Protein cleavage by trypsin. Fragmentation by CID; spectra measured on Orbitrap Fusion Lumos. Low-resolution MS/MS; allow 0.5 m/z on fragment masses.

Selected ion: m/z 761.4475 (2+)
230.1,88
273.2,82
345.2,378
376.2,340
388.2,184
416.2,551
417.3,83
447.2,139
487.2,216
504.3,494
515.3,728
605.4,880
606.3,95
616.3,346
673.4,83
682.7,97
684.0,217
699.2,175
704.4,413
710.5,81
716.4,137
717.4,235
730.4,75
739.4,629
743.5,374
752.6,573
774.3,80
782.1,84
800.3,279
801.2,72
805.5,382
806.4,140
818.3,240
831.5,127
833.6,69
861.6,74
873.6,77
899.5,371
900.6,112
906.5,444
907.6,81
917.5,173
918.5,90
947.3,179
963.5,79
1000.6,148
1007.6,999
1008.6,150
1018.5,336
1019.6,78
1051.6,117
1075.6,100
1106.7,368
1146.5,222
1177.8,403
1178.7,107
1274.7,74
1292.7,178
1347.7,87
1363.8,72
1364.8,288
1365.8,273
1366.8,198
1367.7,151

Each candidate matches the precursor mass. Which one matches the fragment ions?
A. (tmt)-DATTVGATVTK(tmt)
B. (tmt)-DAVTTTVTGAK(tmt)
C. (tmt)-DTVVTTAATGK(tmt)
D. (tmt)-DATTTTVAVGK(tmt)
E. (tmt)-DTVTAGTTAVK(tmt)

B fits best. b and y ions matched in the spectrum: 9 for A, 20 for B, 6 for C, 6 for D and 7 for E.

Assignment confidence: almost certain
Peak annotations: 345.2 (b1), 376.2 (y1), 388.2 (a2), 416.2 (b2), 417.3 (b2 13C), 447.2 (y2), 487.2 (a3 or y3-NH3), 504.3 (y3), 515.3 (b3), 605.4 (y4), 606.3 (y4 13C), 616.3 (b4), 704.4 (y5), 717.4 (b5), 752.6 (prec-H2O²⁺), 805.5 (y6), 806.4 (y6 13C), 818.3 (b6), 899.5 (b7-H2O), 900.6 (b7-H2O 13C), 906.5 (y7), 907.6 (y7 13C), 917.5 (b7), 918.5 (b7 13C), 1000.6 (b8-H2O), 1007.6 (y8), 1008.6 (y8 13C), 1018.5 (b8), 1019.6 (b8 13C), 1075.6 (b9), 1106.7 (y9), 1146.5 (b10), 1177.8 (y10), 1178.7 (y10 13C)